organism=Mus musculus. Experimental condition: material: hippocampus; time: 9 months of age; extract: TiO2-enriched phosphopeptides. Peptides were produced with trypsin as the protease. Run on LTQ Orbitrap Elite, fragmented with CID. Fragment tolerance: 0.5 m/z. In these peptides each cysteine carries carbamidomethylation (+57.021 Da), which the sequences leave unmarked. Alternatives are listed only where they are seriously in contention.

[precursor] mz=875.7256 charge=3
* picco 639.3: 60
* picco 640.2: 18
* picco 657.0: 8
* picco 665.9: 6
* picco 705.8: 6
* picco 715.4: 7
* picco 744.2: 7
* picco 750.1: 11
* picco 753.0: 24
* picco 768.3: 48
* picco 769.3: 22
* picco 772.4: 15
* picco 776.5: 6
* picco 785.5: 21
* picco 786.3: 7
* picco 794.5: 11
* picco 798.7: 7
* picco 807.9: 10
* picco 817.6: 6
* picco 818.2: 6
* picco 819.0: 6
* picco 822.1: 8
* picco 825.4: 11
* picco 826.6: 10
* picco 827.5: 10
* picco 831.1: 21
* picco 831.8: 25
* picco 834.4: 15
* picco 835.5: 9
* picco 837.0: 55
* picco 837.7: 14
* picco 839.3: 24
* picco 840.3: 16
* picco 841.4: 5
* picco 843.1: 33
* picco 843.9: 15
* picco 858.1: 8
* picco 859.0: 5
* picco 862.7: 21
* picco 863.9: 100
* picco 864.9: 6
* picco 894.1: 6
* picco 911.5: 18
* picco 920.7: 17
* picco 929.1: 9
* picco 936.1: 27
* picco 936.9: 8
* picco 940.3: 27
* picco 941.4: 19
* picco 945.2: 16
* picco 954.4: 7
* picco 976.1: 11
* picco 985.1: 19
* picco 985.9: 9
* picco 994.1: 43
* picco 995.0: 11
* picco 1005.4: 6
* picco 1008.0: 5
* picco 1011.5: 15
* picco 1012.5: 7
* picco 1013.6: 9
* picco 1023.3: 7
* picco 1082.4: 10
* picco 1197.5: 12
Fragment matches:
- 639.3: y5
- 640.2: y5 isotope
- 665.9: b14-H3PO4(2+)
- 753.0: y14(2+)
- 768.3: y6
- 769.3: y6 isotope
- 772.4: b15(2+)
- 794.5: b17-H3PO4(2+)
- 807.9: b16(2+)
- 839.3: y7
- 840.3: y7 isotope
- 843.1: parent-H3PO4(3+)
- 894.1: b18(2+)
- 940.3: y8
- 941.4: y8 isotope
- 954.4: b10
- 994.1: b20(2+)
- 1011.5: y9
- 1012.5: y9 isotope
- 1023.3: b11-H3PO4
- 1082.4: y10
- 1197.5: y11
Sequences that fit:
* ETAAAHQASSS[+79.9663]PPIDAATAEPYGFR: 0.65
* ET[+79.9663]AAAHQASSSPPIDAATAEPYGFR: 0.15
* ETAAAHQASS[+79.9663]SPPIDAATAEPYGFR: 0.05
These differ only in where the modification sits.
Source protein: Microtubule-associated protein 1B (Map1b, P14873)
Protein's organism: Mus musculus
Neutral mass: 2624.155 Da